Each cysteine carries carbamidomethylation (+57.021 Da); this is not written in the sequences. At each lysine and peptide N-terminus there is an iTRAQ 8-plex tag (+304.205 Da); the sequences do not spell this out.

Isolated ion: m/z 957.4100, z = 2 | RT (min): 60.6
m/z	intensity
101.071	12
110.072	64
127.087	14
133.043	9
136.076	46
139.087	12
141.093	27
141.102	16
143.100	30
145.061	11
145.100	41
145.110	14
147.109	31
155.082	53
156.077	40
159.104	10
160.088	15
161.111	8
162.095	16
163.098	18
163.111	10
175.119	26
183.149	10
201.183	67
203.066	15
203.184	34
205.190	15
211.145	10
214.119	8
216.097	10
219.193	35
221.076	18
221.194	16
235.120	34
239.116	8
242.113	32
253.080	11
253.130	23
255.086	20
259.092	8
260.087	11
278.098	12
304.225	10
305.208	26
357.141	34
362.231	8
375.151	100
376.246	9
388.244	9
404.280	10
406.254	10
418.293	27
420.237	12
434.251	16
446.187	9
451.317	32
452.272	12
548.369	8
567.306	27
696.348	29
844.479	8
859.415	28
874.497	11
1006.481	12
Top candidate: FDEYFSQSCAPGSD, probability 0.99
Modifications: only the fixed ones; Chemical formula: C76[13C]7H116N19[15N]O30S; Calculated mass: 1912.8092 Da; Matched intensity: 29%; Cleavages seen: 8 of 13; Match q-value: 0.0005; From protein: Lactotransferrin (LTF, P02788); Residues whose order the peaks leave open: F1-D2, S6-C9, S13-D14
Peak annotations:
101.071	imm(Q)
133.043	imm(C(cam))
136.076	imm(Y)
203.066	y2-H2O
221.076	y2
242.113	internal PGS
260.087	y3-H2O
278.098	y3
357.141	y4-H2O
375.151	y4
446.187	y5
567.306	b2
696.348	b3
859.415	b4
1006.481	b5

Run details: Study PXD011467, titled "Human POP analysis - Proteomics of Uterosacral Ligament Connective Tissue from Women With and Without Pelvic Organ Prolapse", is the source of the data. The biological source of the sample is Homo sapiens. Conditions of this sample: material: uterosacral ligament connective tissue. Digest: trypsin. These spectra were measured on Q Exactive.